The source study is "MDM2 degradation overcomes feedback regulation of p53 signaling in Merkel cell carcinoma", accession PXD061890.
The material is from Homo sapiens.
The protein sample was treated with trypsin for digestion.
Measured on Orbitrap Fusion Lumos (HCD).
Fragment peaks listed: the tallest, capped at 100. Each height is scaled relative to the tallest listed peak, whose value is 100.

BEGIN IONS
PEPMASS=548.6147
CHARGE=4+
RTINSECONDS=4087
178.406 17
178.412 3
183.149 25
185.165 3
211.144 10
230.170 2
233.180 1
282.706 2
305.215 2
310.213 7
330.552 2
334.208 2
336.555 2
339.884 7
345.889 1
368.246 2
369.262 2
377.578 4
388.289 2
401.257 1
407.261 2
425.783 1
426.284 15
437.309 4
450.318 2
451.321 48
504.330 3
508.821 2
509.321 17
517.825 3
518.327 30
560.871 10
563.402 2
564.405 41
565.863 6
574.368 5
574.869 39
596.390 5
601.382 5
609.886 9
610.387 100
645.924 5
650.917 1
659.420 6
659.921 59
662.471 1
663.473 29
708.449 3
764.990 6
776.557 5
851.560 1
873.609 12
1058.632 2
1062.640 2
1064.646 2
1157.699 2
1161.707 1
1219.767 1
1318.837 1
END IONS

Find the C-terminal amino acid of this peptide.
Lysine, written K.

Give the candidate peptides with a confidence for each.
(+304.21)-K(+304.21)NPSIAVPIVLK(+304.21) (0.99)

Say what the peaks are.
183.149 (int. PI-CO); 211.144 (int. PI); 282.706 (y2++); 305.215 (intact tag); 310.213 (int. VPI); 369.262 (b1++); 426.284 (b2++); 437.309 (y5++); 451.321 (y1); 509.321 (b4-H2O++); 518.327 (b4++); 564.405 (y2); 565.863 (b5-H2O++); 574.869 (b5++); 601.382 (b6-H2O++); 610.387 (b6++); 650.917 (b7-H2O++); 659.921 (b7++); 663.473 (y3); 708.449 (b8++); 764.990 (b9++); 776.557 (y4); 851.560 (b2); 873.609 (y5); 1219.767 (b6); 1318.837 (b7)